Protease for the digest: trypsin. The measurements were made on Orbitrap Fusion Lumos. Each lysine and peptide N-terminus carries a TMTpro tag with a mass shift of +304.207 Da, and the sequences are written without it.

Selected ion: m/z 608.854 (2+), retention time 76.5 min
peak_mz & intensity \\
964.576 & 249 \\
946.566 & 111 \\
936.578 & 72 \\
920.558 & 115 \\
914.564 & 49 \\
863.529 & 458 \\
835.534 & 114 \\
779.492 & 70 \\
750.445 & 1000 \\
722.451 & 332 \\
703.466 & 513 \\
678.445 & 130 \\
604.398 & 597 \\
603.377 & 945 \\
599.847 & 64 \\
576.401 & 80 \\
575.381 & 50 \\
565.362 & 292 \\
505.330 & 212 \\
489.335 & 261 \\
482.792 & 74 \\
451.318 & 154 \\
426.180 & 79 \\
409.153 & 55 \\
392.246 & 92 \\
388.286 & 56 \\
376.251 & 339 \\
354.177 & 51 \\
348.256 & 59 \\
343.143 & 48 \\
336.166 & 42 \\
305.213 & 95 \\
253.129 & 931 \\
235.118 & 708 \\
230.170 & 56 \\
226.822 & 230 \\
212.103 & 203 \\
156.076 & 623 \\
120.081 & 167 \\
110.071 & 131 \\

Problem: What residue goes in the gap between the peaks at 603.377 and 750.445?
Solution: Gap of 147.068 observed, consistent with residue mass 147.068 for phenylalanine (F).

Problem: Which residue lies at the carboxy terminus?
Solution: H, histidine.

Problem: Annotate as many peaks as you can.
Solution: imm H at 110.07 | imm F at 120.08 | y1 at 156.08 | y2-H2O at 235.12 | y2 at 253.13 | whole tag at 305.21 | y3-H2O at 336.17 | a1 at 348.26 | y3 at 354.18 | b1 at 376.25 | b2 at 489.34 | a3 at 575.38 | precursor-H2O 2+ at 599.85 | b3 at 603.38 | a4 at 722.45 | b4 at 750.45 | a5 at 835.53 | b5 at 863.53 | a6 at 936.58 | b6-H2O at 946.57 | b6 at 964.58

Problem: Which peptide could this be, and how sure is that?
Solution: ALNFLTPH, almost certain